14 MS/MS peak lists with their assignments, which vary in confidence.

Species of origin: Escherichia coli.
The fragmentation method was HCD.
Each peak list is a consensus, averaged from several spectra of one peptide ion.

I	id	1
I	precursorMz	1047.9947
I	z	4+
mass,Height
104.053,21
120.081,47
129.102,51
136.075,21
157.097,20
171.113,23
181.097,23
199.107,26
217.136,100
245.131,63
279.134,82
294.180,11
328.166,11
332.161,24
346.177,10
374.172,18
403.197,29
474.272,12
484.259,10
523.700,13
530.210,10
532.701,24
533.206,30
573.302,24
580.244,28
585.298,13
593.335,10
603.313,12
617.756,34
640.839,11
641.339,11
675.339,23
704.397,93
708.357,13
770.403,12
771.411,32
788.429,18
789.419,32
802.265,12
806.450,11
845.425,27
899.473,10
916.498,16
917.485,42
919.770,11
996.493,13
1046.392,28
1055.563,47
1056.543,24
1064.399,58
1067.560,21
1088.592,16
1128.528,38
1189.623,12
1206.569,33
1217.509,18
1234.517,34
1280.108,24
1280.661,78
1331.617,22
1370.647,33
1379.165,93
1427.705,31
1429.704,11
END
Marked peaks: immonium M at 104.05, immonium F at 120.08, internal GV-CO at 129.10, immonium Y at 136.08, internal GV at 157.10, internal IG at 171.11, internal PT-H2O at 181.10, internal PT at 199.11, a2 at 217.14, b2 at 245.13, y2 at 294.18, a3 at 346.18, b3 at 374.17, internal PTFG at 403.20, y5 at 593.34, internal PTFGVT at 603.31, y11++ at 640.84, y11++ 13C at 641.34, y6 at 708.36, y7 at 845.43, y24+++ at 919.77, y17++ at 996.49, b9-H2O at 1046.39, y9 at 1055.56, b9 at 1064.40, y19++ at 1128.53, y21++ at 1206.57, b11-NH3 at 1217.51, b11 at 1234.52, y22++ at 1280.11, y11 at 1280.66, y24-NH3++ at 1370.65, y24++ at 1379.17, y12 at 1427.71
Ranking: {"MIEAC(cam)DENTIGVVPTFGVTYTGNYEFPQPLHDALDKF": "probable"}
PTMs: carbamidomethylation on C5
Intensity explained: 60%
Backbone bonds with an ion: 16 of 36
Order taken from the database: M1-I2, A4-T9, I10-G11, P14-T15, G17-V18, T19-Y20, T21-E25, P27-Q28, P29-L30, A33-D35, K36-F37

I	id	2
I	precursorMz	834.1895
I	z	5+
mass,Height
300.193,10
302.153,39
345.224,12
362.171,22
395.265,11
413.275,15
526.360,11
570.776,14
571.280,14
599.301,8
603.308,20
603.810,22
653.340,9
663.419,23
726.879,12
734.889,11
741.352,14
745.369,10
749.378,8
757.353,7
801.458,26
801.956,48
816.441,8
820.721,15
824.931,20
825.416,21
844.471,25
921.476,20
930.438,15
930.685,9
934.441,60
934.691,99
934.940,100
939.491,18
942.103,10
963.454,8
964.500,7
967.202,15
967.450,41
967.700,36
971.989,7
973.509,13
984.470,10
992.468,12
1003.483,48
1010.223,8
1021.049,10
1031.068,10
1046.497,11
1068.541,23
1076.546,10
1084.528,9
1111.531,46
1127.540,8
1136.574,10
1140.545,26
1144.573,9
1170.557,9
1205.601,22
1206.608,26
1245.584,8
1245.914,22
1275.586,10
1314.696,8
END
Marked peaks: b3 at 302.15, y15+++ at 571.28, y20+++ at 741.35, y22+++ at 820.72, y26+++ at 984.47, y27+++ at 1046.50, y9 at 1068.54, y20++ at 1111.53, y32+++ at 1245.58, y32+++ 13C at 1245.91
Ranking: {"MAVMPEEELWKTFDTHPEGLNQAEVESAREQHGENK": "uncertain"}

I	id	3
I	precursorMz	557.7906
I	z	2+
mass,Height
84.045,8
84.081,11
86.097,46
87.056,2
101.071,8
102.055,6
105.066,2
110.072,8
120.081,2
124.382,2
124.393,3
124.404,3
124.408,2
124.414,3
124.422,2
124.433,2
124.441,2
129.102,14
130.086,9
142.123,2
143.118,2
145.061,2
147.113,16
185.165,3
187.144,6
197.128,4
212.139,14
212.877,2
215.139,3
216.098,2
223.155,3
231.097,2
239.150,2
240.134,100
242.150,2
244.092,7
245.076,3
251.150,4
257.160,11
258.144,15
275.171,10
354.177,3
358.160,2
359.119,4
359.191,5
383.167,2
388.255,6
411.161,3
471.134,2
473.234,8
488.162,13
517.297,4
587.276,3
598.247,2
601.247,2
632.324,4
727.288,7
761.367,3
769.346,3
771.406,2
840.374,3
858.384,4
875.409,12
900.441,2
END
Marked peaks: immonium E-H2O at 84.05, immonium K-NH3 at 84.08, immonium L/I at 86.10, immonium N at 87.06, immonium E at 102.06, y1-H2O at 129.10, y1-NH3 at 130.09, y1 at 147.11, a2 at 187.14, b2-H2O at 197.13, b2 at 215.14, y4 at 473.23, y5 at 587.28, y8 at 900.44
Ranking: {"LTEALNPNDK": "secure"}
PTMs: none
Intensity explained: 31%
Backbone bonds with an ion: 4 of 9
Protein match: Bifunctional uridylyltransferase/uridylyl-removing enzyme (glnD, P27249)
Protein's organism: Escherichia coli
Order taken from the database: L1-T2, E3-L5, P7-D9

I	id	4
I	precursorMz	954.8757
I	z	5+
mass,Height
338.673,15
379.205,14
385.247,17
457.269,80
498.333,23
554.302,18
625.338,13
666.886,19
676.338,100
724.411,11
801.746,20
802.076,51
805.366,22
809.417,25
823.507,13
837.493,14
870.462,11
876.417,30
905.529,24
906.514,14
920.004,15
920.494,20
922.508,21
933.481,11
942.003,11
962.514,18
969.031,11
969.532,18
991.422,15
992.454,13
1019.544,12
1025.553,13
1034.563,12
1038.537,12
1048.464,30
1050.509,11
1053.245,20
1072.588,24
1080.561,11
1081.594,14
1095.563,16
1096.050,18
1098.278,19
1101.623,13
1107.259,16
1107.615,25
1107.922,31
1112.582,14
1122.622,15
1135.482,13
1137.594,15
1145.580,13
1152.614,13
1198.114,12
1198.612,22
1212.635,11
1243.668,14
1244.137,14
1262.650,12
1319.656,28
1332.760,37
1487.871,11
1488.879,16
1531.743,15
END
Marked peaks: y6++ at 338.67, y3 at 379.21, y6 at 676.34, y7 at 805.37, y8 at 876.42, b9 at 906.51, b17++ at 920.49, y9 at 991.42, y10 at 1048.46, b29+++ at 1053.25, b30+++ at 1107.62, y11 at 1135.48, b21++ at 1137.59, b33+++ at 1212.64, b23++ at 1243.67, b12-NH3 at 1262.65
Ranking: {"LSVLHGIN(deam)APEFFDKAVFSSLVLTLRDEGYISDSGDAEPAETMK": "probable"}
PTMs: deamidation on N8
Intensity explained: 30%
Backbone bonds with an ion: 13 of 43
Protein match: Glycerol-3-phosphate acyltransferase (plsB, P0A7A7)
Protein's organism: Escherichia coli
Order taken from the database: L1-A9, P10-V17, F18-L21, V22-L23, T24-G29, I31-D33, P39-E41, T42-K44

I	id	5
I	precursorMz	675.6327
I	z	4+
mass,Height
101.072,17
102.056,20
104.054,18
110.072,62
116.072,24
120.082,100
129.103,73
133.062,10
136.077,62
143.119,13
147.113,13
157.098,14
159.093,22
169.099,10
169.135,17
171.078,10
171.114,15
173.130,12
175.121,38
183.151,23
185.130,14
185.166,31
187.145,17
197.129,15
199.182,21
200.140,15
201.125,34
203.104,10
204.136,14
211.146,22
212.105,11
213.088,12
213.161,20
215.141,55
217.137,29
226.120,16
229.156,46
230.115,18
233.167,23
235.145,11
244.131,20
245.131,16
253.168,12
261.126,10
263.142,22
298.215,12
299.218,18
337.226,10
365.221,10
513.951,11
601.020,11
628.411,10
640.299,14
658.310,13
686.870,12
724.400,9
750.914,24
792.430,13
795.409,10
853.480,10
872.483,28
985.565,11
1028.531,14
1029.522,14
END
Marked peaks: immonium E at 102.06, immonium Y at 136.08, y1 at 175.12, b2-NH3 at 253.17, y5 at 628.41, b11++ at 686.87, b12++ at 750.91, b13-H2O++ at 792.43, y7 at 872.48, y8 at 985.57
Ranking: {"LRPTEVVREYEKTLIDELNLLR": "probable"}
PTMs: none
Intensity explained: 17%
Backbone bonds with an ion: 6 of 21
Protein match: Probable protein kinase UbiB (ubiB, P0A6A0)
Protein's organism: Escherichia coli
Order taken from the database: L1-E11, T13-L14, D16-E17, L18-L21

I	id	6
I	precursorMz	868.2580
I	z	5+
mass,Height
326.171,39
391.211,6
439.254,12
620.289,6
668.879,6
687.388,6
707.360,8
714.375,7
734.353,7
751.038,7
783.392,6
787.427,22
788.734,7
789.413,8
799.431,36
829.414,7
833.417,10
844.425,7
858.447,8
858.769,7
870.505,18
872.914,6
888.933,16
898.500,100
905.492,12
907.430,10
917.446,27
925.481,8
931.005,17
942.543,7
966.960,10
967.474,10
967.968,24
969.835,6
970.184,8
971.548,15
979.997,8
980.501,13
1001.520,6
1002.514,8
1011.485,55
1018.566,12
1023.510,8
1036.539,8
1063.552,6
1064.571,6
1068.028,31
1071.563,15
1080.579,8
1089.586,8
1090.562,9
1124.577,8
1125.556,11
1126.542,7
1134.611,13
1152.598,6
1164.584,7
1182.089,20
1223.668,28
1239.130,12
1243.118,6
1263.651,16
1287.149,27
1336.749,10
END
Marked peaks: b18+++ at 707.36, b19+++ at 751.04, y6-NH3 at 787.43, b20+++ at 788.73, b22+++ at 858.77, y7 at 905.49, y16++ at 931.01, y8-NH3 at 1001.52, y8 at 1018.57, b21++ at 1239.13
Ranking: {"LPAVNNIYELREPIAEC(cam)HMLLPQAYLGNVITLC(cam)VEKR": "uncertain"}

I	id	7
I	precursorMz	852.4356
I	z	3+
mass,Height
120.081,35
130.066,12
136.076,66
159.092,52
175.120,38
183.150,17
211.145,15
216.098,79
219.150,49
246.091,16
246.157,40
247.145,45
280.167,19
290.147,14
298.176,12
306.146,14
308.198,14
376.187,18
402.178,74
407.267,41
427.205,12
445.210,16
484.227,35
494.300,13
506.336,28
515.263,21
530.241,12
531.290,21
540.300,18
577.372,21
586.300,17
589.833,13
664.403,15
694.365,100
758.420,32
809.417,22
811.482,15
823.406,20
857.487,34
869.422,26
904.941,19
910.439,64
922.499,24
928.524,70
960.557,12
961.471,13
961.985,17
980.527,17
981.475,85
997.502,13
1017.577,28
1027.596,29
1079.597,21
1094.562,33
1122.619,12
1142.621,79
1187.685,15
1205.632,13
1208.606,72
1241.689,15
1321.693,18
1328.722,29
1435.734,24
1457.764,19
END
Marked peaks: immonium Y at 136.08, y1 at 175.12, y2 at 290.15, internal AYA at 306.15, y3 at 427.21, y4 at 484.23, y6 at 694.37, y7 at 823.41, y8 at 910.44, y9 at 981.48, y10 at 1094.56, y11 at 1208.61, y12 at 1321.69, y13 at 1435.73
Ranking: {"LVVAYALAGN(deam)M(ox)NINLASEPIGHDR": "favoured", "LVVAYALAGNM(ox)N(deam)INLASEPIGHDR": "outside chance"}
Positional isomers that this scan does not fully resolve.
Protein match: Aconitate hydratase A (acnA, P25516)
Protein's organism: Escherichia coli

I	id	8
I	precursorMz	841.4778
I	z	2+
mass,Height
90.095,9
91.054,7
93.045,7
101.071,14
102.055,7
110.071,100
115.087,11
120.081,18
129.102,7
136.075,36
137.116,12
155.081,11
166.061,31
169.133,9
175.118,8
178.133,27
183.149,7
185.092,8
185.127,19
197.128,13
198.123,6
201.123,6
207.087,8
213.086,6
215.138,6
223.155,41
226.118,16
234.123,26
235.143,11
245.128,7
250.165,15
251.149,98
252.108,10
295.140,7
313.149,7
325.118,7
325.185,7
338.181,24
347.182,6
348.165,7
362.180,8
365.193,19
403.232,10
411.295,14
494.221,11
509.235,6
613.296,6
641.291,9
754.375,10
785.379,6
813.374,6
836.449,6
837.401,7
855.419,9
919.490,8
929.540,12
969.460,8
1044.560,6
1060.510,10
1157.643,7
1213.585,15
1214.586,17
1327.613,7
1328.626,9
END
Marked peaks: immonium Q at 101.07, immonium E at 102.06, y1-H2O at 129.10, a2 at 183.15, y8 at 929.54, y9 at 1044.56, y10 at 1157.64
Ranking: {"LPQSVLDAEIARIEK": "uncertain"}

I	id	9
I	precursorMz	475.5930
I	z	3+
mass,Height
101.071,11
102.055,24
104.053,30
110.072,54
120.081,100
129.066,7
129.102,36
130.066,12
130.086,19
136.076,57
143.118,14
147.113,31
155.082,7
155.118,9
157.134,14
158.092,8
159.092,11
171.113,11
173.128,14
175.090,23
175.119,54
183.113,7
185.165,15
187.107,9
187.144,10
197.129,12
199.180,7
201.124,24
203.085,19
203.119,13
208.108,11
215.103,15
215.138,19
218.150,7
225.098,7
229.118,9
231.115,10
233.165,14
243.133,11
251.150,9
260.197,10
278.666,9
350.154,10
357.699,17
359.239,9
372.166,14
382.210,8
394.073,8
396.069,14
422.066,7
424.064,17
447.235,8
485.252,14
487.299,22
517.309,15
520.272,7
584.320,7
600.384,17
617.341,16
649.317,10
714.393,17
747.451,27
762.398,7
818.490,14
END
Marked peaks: immonium H at 110.07, immonium F at 120.08, y1-NH3 at 158.09, a2 at 173.13, y1 at 175.12, b2-H2O at 183.11, b2 at 201.12, y3 at 359.24, y7++ at 382.21, b12-NH3++ at 617.34
Ranking: {"LSHNLPADFAALR": "probable"}
PTMs: none
Intensity explained: 27%
Backbone bonds with an ion: 4 of 12
Protein match: Threonine synthase (thrC, P00934)
Protein's organism: Escherichia coli
Order taken from the database: L1-S2, H3-P6, A7-A10, A11-L12

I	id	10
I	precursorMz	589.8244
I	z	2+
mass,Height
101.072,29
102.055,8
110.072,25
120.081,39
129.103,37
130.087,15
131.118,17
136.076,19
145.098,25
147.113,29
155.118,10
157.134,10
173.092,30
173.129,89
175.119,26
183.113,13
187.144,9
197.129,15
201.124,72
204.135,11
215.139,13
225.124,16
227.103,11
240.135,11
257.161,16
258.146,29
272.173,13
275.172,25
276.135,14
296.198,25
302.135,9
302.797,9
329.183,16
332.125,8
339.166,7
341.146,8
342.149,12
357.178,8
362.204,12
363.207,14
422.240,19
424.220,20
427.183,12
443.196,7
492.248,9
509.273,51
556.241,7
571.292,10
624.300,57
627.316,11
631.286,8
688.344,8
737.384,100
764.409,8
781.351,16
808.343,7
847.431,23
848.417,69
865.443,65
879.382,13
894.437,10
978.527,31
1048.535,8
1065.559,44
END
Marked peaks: immonium Q at 101.07, immonium F at 120.08, y1-H2O at 129.10, y1-NH3 at 130.09, y1 at 147.11, a2 at 173.13, b2-H2O at 183.11, b2 at 201.12, y2-H2O at 257.16, y2-NH3 at 258.15, y2 at 275.17, internal FQ at 276.14, b3-H2O at 296.20, internal SIQ at 329.18, internal QLD at 357.18, y3 at 422.24, y7-H2O++ at 424.22, y4-NH3 at 492.25, y4 at 509.27, y5 at 624.30, y6 at 737.38, y7-H2O at 847.43, y7-NH3 at 848.42, y7 at 865.44, y8 at 978.53, y9-NH3 at 1048.54, y9 at 1065.56
Ranking: {"LSIQLDSFQK": "secure"}
PTMs: none
Intensity explained: 67%
Backbone bonds with an ion: 9 of 9
Protein match: DNA-directed RNA polymerase subunit beta (rpoB, P0A8V2)
Protein's organism: Escherichia coli
Order taken from the database: none

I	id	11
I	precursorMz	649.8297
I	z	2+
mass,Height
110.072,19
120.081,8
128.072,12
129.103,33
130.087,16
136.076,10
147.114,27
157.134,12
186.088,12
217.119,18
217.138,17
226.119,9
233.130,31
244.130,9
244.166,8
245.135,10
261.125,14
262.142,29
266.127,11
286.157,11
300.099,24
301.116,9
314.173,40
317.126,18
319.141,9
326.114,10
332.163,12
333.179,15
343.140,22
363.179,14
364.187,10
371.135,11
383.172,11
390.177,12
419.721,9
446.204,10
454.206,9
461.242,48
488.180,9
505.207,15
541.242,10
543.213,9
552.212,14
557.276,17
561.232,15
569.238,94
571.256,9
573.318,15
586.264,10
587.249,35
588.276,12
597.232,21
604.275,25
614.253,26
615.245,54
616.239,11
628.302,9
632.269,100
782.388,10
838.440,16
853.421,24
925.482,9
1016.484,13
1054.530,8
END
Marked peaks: immonium H at 110.07, a2 at 217.14, b2 at 245.14, y8 at 925.48, y9 at 1054.53
Ranking: {"MLETDVANLHR": "uncertain"}

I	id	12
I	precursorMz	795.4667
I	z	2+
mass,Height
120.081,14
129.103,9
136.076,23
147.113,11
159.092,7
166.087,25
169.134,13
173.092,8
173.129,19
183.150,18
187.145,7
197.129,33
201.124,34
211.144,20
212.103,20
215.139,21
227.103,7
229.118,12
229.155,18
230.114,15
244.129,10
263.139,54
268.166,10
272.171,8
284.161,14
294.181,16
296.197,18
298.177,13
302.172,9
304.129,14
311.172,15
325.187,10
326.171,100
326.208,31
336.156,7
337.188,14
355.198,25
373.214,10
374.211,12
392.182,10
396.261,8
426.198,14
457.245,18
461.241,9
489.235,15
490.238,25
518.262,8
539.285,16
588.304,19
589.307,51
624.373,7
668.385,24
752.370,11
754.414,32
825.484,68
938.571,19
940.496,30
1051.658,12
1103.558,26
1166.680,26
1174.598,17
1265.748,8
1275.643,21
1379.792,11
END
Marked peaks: a2 at 183.15, b2 at 211.14, y2 at 272.17, internal PNV at 311.17, b3 at 325.19, internal PNVD at 426.20, b5 at 539.29, y11-H2O++ at 624.37, y7 at 825.48, y8 at 938.57, y9 at 1051.66, y10 at 1166.68, y11 at 1265.75, y12 at 1379.79
Ranking: {"LPNVDLLPELITPR": "secure"}
PTMs: none
Intensity explained: 21%
Backbone bonds with an ion: 7 of 13
Order taken from the database: L1-P2, P8-T12, P13-R14

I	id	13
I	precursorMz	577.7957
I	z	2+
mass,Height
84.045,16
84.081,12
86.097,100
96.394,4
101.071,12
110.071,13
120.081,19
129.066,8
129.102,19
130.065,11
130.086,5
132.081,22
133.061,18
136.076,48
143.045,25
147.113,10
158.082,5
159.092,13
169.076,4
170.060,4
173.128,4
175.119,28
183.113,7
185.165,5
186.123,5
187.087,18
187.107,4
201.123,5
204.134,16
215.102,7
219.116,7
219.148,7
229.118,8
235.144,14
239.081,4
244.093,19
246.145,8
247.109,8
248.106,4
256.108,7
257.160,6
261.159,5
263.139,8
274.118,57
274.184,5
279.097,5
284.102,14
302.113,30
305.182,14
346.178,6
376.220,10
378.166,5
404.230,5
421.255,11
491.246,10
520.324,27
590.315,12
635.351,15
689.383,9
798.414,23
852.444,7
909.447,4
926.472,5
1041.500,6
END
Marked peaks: immonium Q-NH3 at 84.05, immonium L/I at 86.10, immonium Q at 101.07, immonium F at 120.08, immonium Y at 136.08, y1 at 175.12, a2 at 201.12, b2 at 229.12, y2-NH3 at 257.16, y2 at 274.18, internal YDV at 378.17, y3-NH3 at 404.23, y3 at 421.26, y4 at 520.32, y5 at 635.35, y6 at 798.41, y7-NH3 at 909.45, y7 at 926.47, y8 at 1041.50
Ranking: {"LN(deam)QYDVFVR": "secure"}
PTMs: deamidation on N2
Intensity explained: 41%
Backbone bonds with an ion: 8 of 8
Protein match: Nickel-binding periplasmic protein (nikA, P33590)
Protein's organism: Escherichia coli
Order taken from the database: none

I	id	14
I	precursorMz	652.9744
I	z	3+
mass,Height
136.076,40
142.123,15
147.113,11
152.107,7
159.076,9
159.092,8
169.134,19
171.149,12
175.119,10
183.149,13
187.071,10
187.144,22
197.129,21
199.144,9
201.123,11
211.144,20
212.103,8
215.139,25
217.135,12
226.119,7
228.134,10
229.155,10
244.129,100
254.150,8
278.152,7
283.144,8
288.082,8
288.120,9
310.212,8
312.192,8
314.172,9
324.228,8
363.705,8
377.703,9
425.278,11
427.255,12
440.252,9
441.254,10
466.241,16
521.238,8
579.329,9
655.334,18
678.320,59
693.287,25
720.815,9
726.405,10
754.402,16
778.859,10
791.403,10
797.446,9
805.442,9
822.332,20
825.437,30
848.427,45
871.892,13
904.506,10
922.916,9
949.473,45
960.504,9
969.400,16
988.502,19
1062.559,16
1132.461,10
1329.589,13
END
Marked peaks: immonium Y at 136.08, y1 at 147.11, immonium W at 159.09, a2 at 187.14, b2-H2O at 197.13, b2 at 215.14, b3-H2O at 254.15, internal TGE at 288.12, y11-NH3++ at 720.82, y12++ at 778.86, y14++ at 871.89, y10 at 1329.59
Ranking: {"LTGEVQDEDYWRNFGK": "probable"}
PTMs: none
Intensity explained: 19%
Backbone bonds with an ion: 4 of 15
Order taken from the database: L1-T2, G3-E4, V5-Q6, D7-G15
Looks chimeric with: TWRPNVAYFEGDNEMK, charge 3, m/z 652.97; its peaks: y2 at 278.15, y4 at 521.24, b5 at 655.33, y6 at 693.29, b6 at 754.40, y7 at 822.33, b7 at 825.44, y8 at 969.40, b8 at 988.50, y9 at 1132.46